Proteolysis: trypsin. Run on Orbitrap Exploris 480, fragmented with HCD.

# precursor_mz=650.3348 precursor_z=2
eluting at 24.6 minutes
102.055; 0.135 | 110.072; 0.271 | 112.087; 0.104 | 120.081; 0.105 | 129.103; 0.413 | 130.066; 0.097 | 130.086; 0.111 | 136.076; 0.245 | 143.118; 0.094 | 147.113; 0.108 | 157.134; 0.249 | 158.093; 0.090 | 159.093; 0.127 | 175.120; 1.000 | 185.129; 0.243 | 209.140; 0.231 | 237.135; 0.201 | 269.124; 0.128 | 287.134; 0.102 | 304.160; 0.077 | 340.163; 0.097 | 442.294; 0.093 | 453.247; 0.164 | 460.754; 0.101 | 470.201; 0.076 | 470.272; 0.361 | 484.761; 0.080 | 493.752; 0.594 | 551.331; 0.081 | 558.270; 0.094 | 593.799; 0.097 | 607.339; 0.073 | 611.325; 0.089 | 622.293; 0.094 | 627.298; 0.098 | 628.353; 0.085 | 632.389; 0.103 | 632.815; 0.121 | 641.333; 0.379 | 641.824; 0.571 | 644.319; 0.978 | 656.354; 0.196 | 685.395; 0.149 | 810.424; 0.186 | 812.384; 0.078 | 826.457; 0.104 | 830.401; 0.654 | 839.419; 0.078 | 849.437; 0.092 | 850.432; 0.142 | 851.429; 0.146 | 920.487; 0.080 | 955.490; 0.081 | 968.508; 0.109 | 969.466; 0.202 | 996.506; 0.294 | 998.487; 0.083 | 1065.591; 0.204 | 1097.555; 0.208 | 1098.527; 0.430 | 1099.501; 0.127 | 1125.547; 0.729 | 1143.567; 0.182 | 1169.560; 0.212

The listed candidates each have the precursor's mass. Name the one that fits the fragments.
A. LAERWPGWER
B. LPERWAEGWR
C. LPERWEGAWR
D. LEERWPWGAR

Answer: A
The counts of b and y ions that match are 13 for A, 3 for B, 3 for C and 3 for D.

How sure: secure, 99%
Peak identities: y1+ at 175.120; y2+ at 304.160; y5+ at 644.319; y6+ at 830.401; y7++ at 493.752; y8++ at 558.270; y9++ at 593.799; b2+ at 185.129; b4+ at 470.272; b5+ at 656.354; b7+ at 810.424; b8+ at 996.506; b9+ at 1125.547; y1-NH3+ at 158.093; y2-NH3+ at 287.134; y5-NH3+ at 627.298; y6-H2O+ at 812.384; y7-NH3+ at 969.466; y8-NH3+ at 1098.527; y9-NH3+ at 1169.560; b4-NH3+ at 453.247; a2+ at 157.134; a5+ at 628.353; a8+ at 968.508; a9+ at 1097.555; parent-H2O++ at 641.333; parent-NH3++ at 641.824; int PGWE at 470.201; immonium E at 102.055; immonium R-NH3 at 112.087; immonium W at 159.093